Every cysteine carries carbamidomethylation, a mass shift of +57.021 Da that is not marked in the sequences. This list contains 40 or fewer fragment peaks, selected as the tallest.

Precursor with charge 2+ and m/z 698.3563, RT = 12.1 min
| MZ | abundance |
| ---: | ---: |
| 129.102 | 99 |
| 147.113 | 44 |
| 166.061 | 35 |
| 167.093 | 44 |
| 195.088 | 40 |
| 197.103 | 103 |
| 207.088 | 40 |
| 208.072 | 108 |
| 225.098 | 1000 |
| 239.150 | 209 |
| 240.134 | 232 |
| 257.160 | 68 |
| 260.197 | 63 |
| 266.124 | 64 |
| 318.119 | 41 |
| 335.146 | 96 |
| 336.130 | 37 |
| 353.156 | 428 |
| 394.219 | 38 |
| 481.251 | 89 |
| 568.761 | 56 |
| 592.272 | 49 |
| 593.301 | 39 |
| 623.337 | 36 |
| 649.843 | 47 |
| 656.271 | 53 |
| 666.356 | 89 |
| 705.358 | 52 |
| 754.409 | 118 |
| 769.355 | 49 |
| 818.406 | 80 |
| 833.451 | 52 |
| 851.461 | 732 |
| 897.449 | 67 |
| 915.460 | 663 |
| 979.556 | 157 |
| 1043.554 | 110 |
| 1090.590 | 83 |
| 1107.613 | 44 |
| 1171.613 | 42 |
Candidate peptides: {"SHQKPPQGM(ox)EIK": "confident"}
PTMs: oxidation on M9 | Mass error: +0.3 ppm | Matched intensity: 80% | Backbone bonds with an ion: 7 of 11 | Order not fixed by the main ion series: S1-H2, P6-Q7, G8-E10
Peak labels: 147.113 = y1, 260.197 = y2, 593.301 = y5, 818.406 = y7, 915.460 = y8, 1043.554 = y9, 1171.613 = y10, 225.098 = b2, 353.156 = b3, 481.251 = b4, 568.761 = b10^2, 129.102 = y1-H2O, 754.409 = y7-CH4SO, 851.461 = y8-CH4SO, 897.449 = y8-H2O, 979.556 = y9-CH4SO, 1107.613 = y10-CH4SO, 207.088 = b2-H2O, 335.146 = b3-H2O, 336.130 = b3-NH3, 197.103 = a2, 666.356 = precursor-CH4SO^2, 257.160 = internal QK, 266.124 = internal HQ, 394.219 = internal HQK, 656.271 = internal PPQGM(ox)E

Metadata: The sample was obtained from Homo sapiens. Conditions of this sample: clinical group: histologically normal; time: fetal; material: gut; extract: basic reversed-phase peptide fractionation; method: basic reversed-phase fractionation, LTQ Orbitrap Elite; fraction: 20. The peptides result from digestion with trypsin. Which fragmentation method? HCD.